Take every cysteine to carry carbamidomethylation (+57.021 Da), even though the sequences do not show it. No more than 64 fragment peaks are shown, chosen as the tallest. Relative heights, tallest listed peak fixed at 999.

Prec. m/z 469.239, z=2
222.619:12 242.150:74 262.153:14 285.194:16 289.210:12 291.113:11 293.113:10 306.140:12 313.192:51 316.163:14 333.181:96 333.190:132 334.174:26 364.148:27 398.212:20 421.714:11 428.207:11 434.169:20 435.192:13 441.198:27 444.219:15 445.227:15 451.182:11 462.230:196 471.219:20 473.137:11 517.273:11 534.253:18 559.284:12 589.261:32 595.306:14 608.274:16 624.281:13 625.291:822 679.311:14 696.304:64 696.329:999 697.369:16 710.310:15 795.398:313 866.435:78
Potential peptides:
- AAVAYEASR: 99%
Molecular formula: C40H64N12O14; Intensity explained: 83%; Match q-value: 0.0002; Measured neutral mass: 936.463 Da; Residues the ladder does not order: S8-R9
Peaks accounted for: 696.329 is y6; 625.291 is y5; 795.398 is y7; 462.230 is y4; 333.190 is y3; 866.435 is y8; 242.150 is b3; 364.148 is int(AYE); 334.174 is int(VAY); 444.219 is y4-H2O; 262.153 is y2; 316.163 is y3-NH3; 679.311 is y6-NH3; 451.182 is int(YEAS); 293.113 is int(YE)

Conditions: The sample was taken from Caulobacter vibrioides NA1000. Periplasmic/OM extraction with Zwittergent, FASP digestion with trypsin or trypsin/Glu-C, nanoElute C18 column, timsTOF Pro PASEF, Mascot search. Conditions of this sample: strain: NA1000; medium: PYE. The digest was prepared with trypsin. The peptides were measured on timsTOF Pro.